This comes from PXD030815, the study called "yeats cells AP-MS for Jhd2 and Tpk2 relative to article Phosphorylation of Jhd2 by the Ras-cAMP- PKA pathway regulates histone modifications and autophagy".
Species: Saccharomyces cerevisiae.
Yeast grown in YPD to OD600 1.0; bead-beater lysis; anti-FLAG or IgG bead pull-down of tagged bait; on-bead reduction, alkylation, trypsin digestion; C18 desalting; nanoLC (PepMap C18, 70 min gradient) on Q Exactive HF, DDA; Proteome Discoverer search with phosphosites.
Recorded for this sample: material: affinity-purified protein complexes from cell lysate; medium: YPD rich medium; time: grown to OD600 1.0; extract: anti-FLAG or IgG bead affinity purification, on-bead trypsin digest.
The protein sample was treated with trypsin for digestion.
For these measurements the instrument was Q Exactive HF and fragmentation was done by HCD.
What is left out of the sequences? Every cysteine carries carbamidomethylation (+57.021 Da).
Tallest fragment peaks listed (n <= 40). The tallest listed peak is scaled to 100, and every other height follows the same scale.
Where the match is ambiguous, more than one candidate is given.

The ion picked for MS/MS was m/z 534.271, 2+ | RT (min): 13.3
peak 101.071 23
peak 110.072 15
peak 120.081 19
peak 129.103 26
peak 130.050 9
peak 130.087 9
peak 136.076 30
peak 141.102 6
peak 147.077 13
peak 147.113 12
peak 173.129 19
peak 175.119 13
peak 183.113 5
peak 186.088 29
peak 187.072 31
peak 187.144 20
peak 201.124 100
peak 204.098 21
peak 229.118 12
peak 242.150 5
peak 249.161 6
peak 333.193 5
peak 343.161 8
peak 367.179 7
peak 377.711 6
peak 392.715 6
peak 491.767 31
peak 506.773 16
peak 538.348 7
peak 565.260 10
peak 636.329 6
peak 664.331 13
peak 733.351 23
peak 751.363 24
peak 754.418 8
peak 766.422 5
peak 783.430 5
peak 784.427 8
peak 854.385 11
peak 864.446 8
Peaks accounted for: imm Q at 101.07, imm Y at 136.08, y2-H2O at 186.09, y2-NH3 at 187.07, y2 at 204.10, b7-H2O 2+ at 367.18, b5 at 565.26, b6 at 664.33, b7-H2O at 733.35, b7 at 751.36, b8 at 864.45
Interpretation: KGDTYVSIQG (prob. 0.85); else something else (prob. 0.15)
Modified residues: none; Formula: C46H74N12O17; Calculated monoisotopic mass: 1066.5295 Da; Intensity explained: 35%; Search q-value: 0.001; Residues the ladder does not order: K1-Y5, Q9-G10